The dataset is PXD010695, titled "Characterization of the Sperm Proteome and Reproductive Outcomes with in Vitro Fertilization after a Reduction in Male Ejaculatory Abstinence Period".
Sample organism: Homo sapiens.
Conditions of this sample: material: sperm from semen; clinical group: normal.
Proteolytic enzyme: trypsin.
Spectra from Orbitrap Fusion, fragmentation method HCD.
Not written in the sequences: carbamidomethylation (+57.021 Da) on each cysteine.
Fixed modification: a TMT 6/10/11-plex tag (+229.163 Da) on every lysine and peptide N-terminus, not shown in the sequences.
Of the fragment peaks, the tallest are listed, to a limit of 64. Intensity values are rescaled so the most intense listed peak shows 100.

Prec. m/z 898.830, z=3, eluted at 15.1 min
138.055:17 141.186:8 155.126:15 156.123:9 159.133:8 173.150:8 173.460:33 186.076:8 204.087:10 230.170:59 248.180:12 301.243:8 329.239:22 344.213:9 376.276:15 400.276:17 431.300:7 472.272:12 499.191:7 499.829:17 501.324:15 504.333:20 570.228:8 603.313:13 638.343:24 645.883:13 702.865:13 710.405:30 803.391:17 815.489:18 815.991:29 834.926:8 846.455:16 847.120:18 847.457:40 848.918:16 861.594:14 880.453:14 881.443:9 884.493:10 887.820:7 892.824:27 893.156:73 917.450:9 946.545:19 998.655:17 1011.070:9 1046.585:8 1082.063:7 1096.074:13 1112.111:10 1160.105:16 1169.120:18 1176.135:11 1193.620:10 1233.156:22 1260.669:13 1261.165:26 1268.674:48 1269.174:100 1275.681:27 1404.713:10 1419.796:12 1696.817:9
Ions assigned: 376.276 [y1]; 504.333 [y2]; 861.594 [y3]; 431.300 [y3++]; 998.655 [y4]; 499.829 [y4++]; 645.883 [y6++]; 1419.796 [y7]; 710.405 [y7++]; 946.545 [y9++]; 1011.070 [y10++]; 1046.585 [y11++]; 1112.111 [y12++]; 1176.135 [y13++]; 344.213 [b1]; 472.272 [b2]; 603.313 [b3]; 803.391 [b5]; 1275.681 [b7]; 638.343 [b7++]; 1404.713 [b8]; 702.865 [b8++]; 1696.817 [b10]; 848.918 [b10++]; 917.450 [b11++]; 1096.074 [b12++]; 1160.105 [b13++]; 892.824 [parent-H2O+++]; 893.156 [parent-NH3+++]; 230.170 [cleaved tag]
Putative peptide: NQMAEKDEYEHKQK, probability 0.99
Intensity explained: 47%
Bonds covered: 11 of 13
Taxon: Homo sapiens
Observed mass: 2693.468 Da